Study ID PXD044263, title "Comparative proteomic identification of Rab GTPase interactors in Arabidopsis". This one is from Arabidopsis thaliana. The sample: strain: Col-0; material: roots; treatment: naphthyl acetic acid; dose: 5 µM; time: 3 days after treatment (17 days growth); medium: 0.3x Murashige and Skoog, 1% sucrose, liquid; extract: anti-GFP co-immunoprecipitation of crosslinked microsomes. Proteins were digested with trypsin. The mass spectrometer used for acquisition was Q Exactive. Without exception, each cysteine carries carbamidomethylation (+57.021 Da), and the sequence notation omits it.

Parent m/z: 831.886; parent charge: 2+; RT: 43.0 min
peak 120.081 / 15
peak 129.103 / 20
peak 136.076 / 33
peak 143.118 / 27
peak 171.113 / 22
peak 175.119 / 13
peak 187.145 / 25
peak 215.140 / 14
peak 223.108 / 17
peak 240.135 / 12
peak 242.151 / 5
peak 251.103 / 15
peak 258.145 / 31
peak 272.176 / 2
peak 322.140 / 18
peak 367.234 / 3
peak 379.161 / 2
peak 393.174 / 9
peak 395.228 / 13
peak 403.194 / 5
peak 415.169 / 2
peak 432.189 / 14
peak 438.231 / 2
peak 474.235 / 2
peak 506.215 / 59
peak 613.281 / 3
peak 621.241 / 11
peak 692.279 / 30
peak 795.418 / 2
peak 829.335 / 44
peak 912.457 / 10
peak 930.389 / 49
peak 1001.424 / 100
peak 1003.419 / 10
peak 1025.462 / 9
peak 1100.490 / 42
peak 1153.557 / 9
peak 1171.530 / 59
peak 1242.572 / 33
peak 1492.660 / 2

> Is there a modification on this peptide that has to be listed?
Nope.

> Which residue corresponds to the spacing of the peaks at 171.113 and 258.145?
The step is 87.032; serine (S) has residue mass 87.032 and matches it.

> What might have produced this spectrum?
GISYAAVATHADNCGR (very high, 99%)

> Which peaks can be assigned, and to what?
1001.42 [y9] | 506.22 [y4] | 1171.53 [y11] | 930.39 [y8] | 829.34 [y7] | 1100.49 [y10] | 1242.57 [y12] | 136.08 [imm(Y)] | 258.15 [b3] | 692.28 [y6] | 143.12 [a2] | 171.11 [b2] | 322.14 [int SYA] | 223.11 [int SY-CO] | 251.10 [int SY] | 175.12 [y1] | 240.14 [b3-H2O] | 621.24 [y5] | 393.17 [int SYAA] | 242.15 [int AAV] | 403.19 [b4-H2O] | 1492.66 [y14] | 474.24 [b5-H2O]

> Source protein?
Protein VACUOLELESS1 (VCL1, Q93VQ0), residues 527 to 542 (not unique: other genes encoding it, 3).

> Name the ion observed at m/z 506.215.
At m/z 506.215 the ion is y4, which denotes the last 4 residues (NCGR), charge 1+.

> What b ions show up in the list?
b2 and b3.

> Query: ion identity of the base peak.
m/z: 1001.424 | Ion: y9 | Description: the last 9 residues (ATHADNCGR), charge 1+